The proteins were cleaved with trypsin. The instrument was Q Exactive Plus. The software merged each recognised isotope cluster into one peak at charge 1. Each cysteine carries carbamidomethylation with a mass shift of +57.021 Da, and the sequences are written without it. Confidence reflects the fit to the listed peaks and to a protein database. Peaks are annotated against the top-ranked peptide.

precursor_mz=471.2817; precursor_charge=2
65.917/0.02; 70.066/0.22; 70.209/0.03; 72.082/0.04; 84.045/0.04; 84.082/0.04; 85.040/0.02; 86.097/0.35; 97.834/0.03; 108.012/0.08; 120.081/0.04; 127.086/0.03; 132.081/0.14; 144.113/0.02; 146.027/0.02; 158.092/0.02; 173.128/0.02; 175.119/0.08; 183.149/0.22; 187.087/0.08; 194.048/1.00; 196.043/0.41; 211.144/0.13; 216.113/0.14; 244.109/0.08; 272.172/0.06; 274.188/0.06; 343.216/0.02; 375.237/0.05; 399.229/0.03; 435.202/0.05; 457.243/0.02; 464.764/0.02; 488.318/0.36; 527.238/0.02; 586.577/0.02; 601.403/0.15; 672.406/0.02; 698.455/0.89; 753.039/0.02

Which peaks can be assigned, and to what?
y1+ +R (175.119), y3+ +SL (375.237), y4+ +I (488.318), y5+ +I (601.403), y6+ +P (698.455), b2+ +GW (244.109), y1-NH3+ (158.092), a2+ (216.113), int. PI-CO (183.149), int. PI (211.144), imm P (70.066), imm L/I (86.097)

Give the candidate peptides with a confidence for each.
GWPIISLR (secure)

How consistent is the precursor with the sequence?
By calculation the m/z is 471.2820, which means an error of -0.6 ppm.

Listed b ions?
b2.

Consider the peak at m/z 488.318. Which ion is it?
Peak m/z 488.318 -> y4+: the last 4 residues (ISLR), charge 1+.

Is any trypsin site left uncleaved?
None.